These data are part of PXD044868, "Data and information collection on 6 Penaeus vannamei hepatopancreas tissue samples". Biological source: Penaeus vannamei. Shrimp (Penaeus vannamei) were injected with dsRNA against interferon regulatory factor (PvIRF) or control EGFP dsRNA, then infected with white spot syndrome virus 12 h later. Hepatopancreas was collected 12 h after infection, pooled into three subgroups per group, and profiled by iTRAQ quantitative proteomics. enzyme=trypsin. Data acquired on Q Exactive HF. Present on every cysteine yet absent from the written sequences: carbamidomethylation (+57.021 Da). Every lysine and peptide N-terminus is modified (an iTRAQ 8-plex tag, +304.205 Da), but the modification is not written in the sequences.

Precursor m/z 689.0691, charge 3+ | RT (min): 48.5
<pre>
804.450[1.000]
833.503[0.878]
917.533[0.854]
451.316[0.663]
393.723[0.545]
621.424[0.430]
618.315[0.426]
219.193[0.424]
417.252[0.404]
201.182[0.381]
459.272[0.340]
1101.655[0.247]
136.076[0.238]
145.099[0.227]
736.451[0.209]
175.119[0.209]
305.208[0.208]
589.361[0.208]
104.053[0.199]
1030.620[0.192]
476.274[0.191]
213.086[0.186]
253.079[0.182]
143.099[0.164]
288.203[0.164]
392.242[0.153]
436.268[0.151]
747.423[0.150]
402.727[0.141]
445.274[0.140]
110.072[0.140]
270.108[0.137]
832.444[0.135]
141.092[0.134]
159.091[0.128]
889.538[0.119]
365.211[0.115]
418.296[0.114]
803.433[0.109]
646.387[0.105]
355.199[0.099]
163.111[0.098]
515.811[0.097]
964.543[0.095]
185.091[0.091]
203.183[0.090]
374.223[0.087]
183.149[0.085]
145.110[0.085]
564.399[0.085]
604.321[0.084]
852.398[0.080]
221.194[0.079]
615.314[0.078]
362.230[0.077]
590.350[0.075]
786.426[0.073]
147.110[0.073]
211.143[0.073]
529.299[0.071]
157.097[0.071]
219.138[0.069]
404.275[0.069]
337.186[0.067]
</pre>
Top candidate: GNIGTGILAMPDGLK, probability 0.99
Chemical formula: C77[13C]14H157N23[15N]2O26S
Mass error: -0.4 ppm
Cleavages seen: 14 of 14
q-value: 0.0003
Species: Penaeus vannamei
Observed mass: 2064.185 Da
Stretches of unproven order: none
Annotated peaks: [(451.316, "y1"), (564.399, "y2"), (621.424, "y3"), (736.451, "y4"), (833.503, "y5"), (417.252, "y5^2+"), (964.543, "y6"), (362.230, "b1"), (476.274, "b2"), (589.361, "b3"), (646.387, "b4"), (747.423, "b5"), (804.450, "b6"), (917.533, "b7"), (1030.620, "b8"), (1101.655, "b9"), (889.538, "a7"), (185.091, "int. PD-28"), (213.086, "int. PD"), (270.108, "int. PDG"), (104.053, "imm(M)")]